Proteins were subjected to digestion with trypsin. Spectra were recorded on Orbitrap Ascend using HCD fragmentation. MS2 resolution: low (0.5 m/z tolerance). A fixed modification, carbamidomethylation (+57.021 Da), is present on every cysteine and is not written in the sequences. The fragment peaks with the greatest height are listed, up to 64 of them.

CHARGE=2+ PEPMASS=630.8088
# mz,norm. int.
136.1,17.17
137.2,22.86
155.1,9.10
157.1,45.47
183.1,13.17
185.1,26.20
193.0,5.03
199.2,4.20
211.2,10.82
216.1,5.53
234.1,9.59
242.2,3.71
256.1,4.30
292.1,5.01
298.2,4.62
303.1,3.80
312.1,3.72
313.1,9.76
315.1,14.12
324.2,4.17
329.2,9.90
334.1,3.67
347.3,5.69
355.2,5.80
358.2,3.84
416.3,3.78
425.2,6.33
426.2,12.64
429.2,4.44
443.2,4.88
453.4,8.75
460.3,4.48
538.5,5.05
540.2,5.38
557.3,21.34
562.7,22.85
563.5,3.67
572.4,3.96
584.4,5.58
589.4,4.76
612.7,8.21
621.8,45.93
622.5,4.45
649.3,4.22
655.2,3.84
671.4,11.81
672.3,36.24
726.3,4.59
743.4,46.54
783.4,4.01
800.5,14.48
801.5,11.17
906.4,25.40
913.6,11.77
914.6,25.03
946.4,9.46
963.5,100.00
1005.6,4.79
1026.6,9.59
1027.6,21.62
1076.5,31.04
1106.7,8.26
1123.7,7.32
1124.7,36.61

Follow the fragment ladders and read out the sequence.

The precursor m/z of 630.8088 at charge 2+ translates to a neutral mass of 1259.603 Da.

Take water plus a proton (19.018) as the start and read the y series from the C-terminus:
y? 155.1: +136.1 = a gap, not read here
y? 315.1: +160.0 = C(+57.02)
y? 443.2: +128.1 = K/Q
y? 557.3: +114.1 = N
y? 672.3: +115.0 = D
y? 743.4: +71.1 = A
y? 906.4: +163.0 = Y
y? 963.5: +57.1 = G
y? 1076.5: +113.0 = L/I
Between the last y ion and the whole peptide (MH+): 184.1 = maybe A + L/I, or P + S; order not shown

In the b series, reading runs from the N-terminus and begins at a proton (1.007):
b2 185.1: +184.1 = maybe A + L/I, or P + S; order not shown
b3 298.2: +113.1 = L/I
b4 355.2: +57.0 = G
b6 589.4: +234.2 = maybe A + Y, or F + S, or H + P, or M(+15.99) + S; order not shown

Partial sequence: [184.1]LGYADN(K/Q)C[136.1]. Mass does not tell L from I, so L stands for either.

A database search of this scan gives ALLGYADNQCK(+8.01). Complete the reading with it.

The gap of 184.1 is AL, calculated 184.121.
The gap of 136.1 is K(+8.01), calculated 136.109.
The peptide's calculated mass is 1259.606 Da.

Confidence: 99%
Assigned peaks: {"136.1": "Imm-Y", "137.2": "y1-H2O", "155.1": "y1", "157.1": "a2", "185.1": "b2", "298.2": "b3", "315.1": "y2", "355.2": "b4", "425.2": "y3-H2O", "426.2": "y3-NH3", "443.2": "y3", "540.2": "y4-NH3", "557.3": "y4", "572.4": "b6-NH3", "589.4": "b6", "621.8": "p-H2O++", "655.2": "y5-NH3", "672.3": "y5", "726.3": "y6-NH3", "743.4": "y6", "800.5": "b8-H2O", "906.4": "y7", "946.4": "b9 or y8-NH3", "963.5": "y8", "1076.5": "y9"}